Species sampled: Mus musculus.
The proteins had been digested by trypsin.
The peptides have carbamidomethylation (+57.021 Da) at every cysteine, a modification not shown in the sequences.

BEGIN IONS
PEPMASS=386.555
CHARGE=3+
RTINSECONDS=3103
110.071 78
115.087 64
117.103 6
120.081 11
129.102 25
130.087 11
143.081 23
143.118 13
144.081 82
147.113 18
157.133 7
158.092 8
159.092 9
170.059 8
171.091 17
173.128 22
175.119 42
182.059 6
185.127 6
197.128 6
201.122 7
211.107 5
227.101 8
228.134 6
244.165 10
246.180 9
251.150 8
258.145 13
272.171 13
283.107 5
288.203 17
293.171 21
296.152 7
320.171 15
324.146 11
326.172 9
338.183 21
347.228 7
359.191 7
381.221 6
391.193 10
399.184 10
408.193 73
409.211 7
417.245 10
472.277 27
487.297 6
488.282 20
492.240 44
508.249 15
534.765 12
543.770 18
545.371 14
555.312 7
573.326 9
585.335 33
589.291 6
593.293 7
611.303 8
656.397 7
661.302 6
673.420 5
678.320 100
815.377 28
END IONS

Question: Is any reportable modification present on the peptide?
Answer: No, there is none to report.

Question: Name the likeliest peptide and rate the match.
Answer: KETLTPAELR
P(correct): 99%

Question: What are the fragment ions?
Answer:
175.119  y1
288.203  y2
417.245  y3
488.282  y4
585.335  y5
293.171  y5++
258.145  b2
359.191  b3
472.277  b4
573.326  b5
158.092  y1-NH3
555.312  b5-H2O
399.184  int TPAE
Likely co-fragmented peptide: AASLHWTSER (3+), giving b2 143.081, y3 391.193, y4 492.240, y5 678.320, y6 815.377